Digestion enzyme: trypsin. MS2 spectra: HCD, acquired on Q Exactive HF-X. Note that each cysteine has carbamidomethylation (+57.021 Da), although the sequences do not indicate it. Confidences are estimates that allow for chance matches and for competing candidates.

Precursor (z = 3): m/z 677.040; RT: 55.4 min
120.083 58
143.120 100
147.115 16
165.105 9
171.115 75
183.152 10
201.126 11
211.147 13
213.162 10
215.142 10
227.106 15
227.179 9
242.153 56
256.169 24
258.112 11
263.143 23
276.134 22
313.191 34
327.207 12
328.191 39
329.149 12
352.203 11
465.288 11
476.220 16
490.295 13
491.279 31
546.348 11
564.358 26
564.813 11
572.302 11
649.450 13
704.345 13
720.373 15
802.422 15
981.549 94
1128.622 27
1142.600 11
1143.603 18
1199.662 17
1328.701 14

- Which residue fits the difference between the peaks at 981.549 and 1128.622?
  The step is 147.073; phenylalanine (F) has residue mass 147.068 and matches it.

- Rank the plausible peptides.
  AVAALFQEAFPASHVTIEK (prob. 99%)

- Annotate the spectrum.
  immonium F: 120.083
a2: 143.120
y1: 147.115
b2: 171.115
internal VT: 201.126
internal TI: 215.142
b3: 242.153
internal AAL: 256.169
internal QE: 258.112
b4: 313.191
internal QEA: 329.149
internal FQEA: 476.220
y4: 490.295
y9++: 491.279
y10++: 564.813
y13-NH3++: 720.373
y14++: 802.422
y9: 981.549
y10: 1128.622
y11: 1199.662
y12: 1328.701

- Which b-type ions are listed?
  b2, b3 and b4.

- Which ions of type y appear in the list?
  y1, y4, y9, y10, y11, y12 and y14.

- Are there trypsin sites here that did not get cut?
  Missed cleavages: none.

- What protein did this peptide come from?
  Release factor glutamine methyltransferase (prmC, A0A7Z8D353, Carnobacterium divergens), residues 251 to 269.